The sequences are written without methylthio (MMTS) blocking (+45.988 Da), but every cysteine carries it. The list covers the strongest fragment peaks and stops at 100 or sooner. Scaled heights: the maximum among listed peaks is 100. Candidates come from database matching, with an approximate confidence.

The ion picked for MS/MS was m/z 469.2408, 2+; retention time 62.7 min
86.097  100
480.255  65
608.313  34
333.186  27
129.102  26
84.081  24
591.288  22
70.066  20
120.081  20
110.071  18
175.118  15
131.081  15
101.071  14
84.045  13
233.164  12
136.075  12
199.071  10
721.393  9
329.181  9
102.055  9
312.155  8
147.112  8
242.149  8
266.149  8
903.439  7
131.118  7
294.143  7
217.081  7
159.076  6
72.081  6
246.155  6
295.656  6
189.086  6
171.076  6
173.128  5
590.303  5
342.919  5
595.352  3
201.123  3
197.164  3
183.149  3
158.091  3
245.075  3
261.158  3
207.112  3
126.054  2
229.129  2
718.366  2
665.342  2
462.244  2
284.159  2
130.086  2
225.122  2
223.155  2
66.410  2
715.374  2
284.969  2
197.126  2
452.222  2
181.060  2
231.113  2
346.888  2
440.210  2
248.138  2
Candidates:
- ESLQFSAR, 0.99
Chemical formula: C40H64N12O14; Bond coverage: 6 of 7; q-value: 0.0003; Observed mass: 936.467 Da; Order not shown by the fragments: E1-S2
Peak assignments: 175.118 -> y1+ | 246.155 -> y2+ | 333.186 -> y3+ | 480.255 -> y4+ | 608.313 -> y5+ | 721.393 -> y6+ | 217.081 -> b2+ | 158.091 -> y1-NH3+ | 229.129 -> y2-NH3+ | 462.244 -> y4-H2O+ | 590.303 -> y5-H2O+ | 591.288 -> y5-NH3+ | 295.656 -> y5-H2O++ | 199.071 -> b2-H2O+ | 312.155 -> b3-H2O+ | 440.210 -> b4-H2O+ | 102.055 -> a1+ | 189.086 -> a2+ | 131.081 -> internal SA-CO | 159.076 -> internal SA | 173.128 -> internal SL-CO | 201.123 -> internal SL | 242.149 -> internal LQ | 329.181 -> internal SLQ | 84.045 -> imm. E-H2O | 86.097 -> imm. L/I | 101.071 -> imm. Q | 120.081 -> imm. F

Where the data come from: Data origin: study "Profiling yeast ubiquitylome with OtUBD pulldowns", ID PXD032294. Organism(s): Saccharomyces cerevisiae. Sample details: material: whole cell lysate, affinity pulldown eluate; medium: YPD; time: mid-exponential phase. Protease used: trypsin. The peptides were measured on Q Exactive.